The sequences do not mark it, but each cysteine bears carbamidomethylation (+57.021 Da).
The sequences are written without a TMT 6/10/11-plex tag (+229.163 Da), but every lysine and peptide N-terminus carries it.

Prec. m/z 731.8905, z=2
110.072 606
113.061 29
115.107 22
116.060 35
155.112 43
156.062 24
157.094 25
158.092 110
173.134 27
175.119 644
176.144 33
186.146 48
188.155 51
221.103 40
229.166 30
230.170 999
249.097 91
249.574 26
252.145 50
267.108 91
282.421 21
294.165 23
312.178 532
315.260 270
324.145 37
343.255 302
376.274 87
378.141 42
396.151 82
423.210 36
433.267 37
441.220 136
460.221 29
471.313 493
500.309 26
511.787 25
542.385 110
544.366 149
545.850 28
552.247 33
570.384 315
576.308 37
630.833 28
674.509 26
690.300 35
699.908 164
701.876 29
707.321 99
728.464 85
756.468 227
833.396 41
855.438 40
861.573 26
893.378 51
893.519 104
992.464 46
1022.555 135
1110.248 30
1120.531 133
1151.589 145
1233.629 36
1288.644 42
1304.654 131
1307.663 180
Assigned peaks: 175.119 = y1, 312.178 = y2, 441.220 = y3, 707.321 = y5, 992.464 = y7, 1120.531 = y8, 343.255 = b1, 471.313 = b2, 570.384 = b3, 756.468 = b4, 893.519 = b5, 1022.555 = b6, 511.787 = b6++, 1151.589 = b7, 576.308 = b7++, 1288.644 = b8, 158.092 = y1-NH3, 294.165 = y2-H2O, 423.210 = y3-H2O, 552.247 = y4-H2O, 690.300 = y5-NH3, 315.260 = a1, 542.385 = a3, 728.464 = a4, 249.097 = int. HE-H2O, 267.108 = int. HE, 324.145 = int. WH, 378.141 = int. HEE-H2O, 396.151 = int. HEE, 110.072 = imm H, 230.170 = intact tag
Best candidate: IQVWHEEHR, 99%
Molecular formula: C63[13C]4H100N19[15N]O17
Backbone bonds with an ion: 8 of 8
Protein's organism: Homo sapiens
Observed mass: 1461.766 Da
Order not shown by the fragments: none

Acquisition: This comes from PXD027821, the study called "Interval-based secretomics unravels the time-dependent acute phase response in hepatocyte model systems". Derived from Homo sapiens. Experimental condition: material: secretome (cell culture supernatant). Enzyme used for proteolysis: trypsin. Measured on Q Exactive.